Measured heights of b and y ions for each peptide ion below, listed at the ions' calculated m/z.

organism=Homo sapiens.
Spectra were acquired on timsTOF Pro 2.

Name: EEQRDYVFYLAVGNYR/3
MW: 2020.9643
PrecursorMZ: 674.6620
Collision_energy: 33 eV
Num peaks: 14
411.175 60 b6²⁺
452.225 88 y3
509.247 78 y4
534.243 80 b8²⁺
608.315 73 y5
615.775 41 b9²⁺
679.352 71 y6
792.436 44 y7
821.342 40 b6
920.411 66 b7
955.500 79 y8
1067.479 100 b8
1102.568 21 y9
1230.543 42 b9

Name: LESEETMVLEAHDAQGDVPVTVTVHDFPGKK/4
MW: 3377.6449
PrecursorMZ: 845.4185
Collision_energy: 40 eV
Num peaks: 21
330.166 68 b3
332.229 66 y3
346.192 65 y6²⁺
429.282 49 y4
514.780 80 y9²⁺
689.299 100 b6
691.377 72 y6
712.898 52 y13²⁺
762.433 60 y14²⁺
828.436 20 y7
927.505 73 y8
1005.518 68 y19²⁺
1028.552 54 y9
1074.048 25 y20²⁺
1126.523 28 b21²⁺
1127.621 47 y10
1161.534 44 b10
1174.088 50 y22²⁺
1228.668 20 y11
1327.737 59 y12
1424.790 16 y13

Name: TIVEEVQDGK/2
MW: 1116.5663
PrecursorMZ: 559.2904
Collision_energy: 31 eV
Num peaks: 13
215.139 12 b2
314.207 10 b3
319.161 10 y3
443.250 15 b4
447.220 18 y4
546.288 13 y5
572.293 6 b5
671.361 2 b6
675.331 31 y6
804.373 63 y7
903.442 100 y8
914.447 7 b8
1016.526 5 y9

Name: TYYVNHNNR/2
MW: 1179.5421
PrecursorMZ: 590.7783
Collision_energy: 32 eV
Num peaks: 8
265.118 38 b2
403.205 100 y3
527.250 51 b4
540.264 73 y4
654.307 60 y5
753.375 83 y6
778.352 47 b6
916.438 78 y7

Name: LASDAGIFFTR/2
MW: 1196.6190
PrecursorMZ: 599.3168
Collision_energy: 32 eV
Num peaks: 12
423.235 41 y3
458.225 47 b5
515.246 35 b6
570.303 65 y4
628.330 37 b7
683.388 38 y5
740.409 83 y6
775.398 8 b8
811.446 41 y7
926.473 43 y8
1013.505 100 y9
1084.542 50 y10